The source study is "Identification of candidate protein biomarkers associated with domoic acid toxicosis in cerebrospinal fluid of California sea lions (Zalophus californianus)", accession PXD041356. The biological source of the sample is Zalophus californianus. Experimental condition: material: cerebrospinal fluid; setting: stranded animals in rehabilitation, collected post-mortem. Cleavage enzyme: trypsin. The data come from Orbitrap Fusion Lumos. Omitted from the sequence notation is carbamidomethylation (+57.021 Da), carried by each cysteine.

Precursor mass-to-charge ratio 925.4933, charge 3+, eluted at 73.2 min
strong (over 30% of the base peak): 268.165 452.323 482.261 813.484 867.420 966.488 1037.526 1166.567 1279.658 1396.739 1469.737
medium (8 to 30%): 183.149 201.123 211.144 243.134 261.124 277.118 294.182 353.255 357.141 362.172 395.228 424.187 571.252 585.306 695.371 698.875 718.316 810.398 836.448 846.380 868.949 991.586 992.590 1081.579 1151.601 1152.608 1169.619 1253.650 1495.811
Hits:
1. KPLLPYTPGSDVAGVIEAVGDNVSTFK (confidence 99%)
Error: +1.5 ppm; Cleavages seen: 14 of 26; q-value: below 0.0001; Source protein: Quinone oxidoreductase (CRYZ, A0A6J2FIK8); Protein positions: 62-88; Organism: Zalophus californianus; Residues whose order the peaks leave open: K1-L4, P5-T7, P8-D11, V12-G14, N22-V23, F26-K27
Fragment matches: y2 294.18; y3 395.23; y4 482.26; y6 695.37; y7 810.40; y8 867.42; y9 966.49; y10 1037.53; y11 1166.57; y12 1279.66; b4 452.32; b7 813.48; b11 1169.62; b14 1396.74; b14^2+ 698.88; b15 1495.81; b11-H2O 1151.60; int. PL-CO 183.15; int. PL 211.14; int. IE 243.13; int. PY 261.12; int. PGSD 357.14; int. PYT 362.17; b11-H2O iso1 1152.61